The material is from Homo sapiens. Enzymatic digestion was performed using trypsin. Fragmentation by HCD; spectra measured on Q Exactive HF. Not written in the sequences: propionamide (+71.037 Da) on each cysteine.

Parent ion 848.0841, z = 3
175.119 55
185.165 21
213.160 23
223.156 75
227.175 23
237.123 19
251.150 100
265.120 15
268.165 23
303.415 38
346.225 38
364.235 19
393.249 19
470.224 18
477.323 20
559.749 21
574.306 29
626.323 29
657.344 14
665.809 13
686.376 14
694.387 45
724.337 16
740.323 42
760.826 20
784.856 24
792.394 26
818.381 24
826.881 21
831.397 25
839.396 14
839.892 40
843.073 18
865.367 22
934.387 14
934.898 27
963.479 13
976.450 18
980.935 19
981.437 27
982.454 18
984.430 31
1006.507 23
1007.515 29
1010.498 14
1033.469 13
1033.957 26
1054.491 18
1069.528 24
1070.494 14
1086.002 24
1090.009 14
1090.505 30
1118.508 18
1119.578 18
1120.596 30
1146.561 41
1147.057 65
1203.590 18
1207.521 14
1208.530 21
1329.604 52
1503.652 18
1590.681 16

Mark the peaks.
mz,ion
175.119,y(1) +R
574.306,y(4) +YVH
818.381,y(6) +ED
981.437,y(7) +Y
1118.508,y(8) +H
559.749,y(8)^2
1329.604,y(10) +PN
1503.652,y(11) +C
1590.681,y(12) +S
934.387,y(14)^2 +NY
1033.469,y(16)^2 +VV
1090.009,y(17)^2 +L
1146.561,y(18)^2 +I
251.150,b(2) +HL
364.235,b(3) +I
477.323,b(4) +L
346.225,b(3)-H2O
976.450,b(16)-NH3^2
223.156,a(2)
1090.505,y(17)^2 iso1
1147.057,y(18)^2 iso1

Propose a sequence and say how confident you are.
HLILVVNYSCPNHYEDYVHR
Match probability: 99%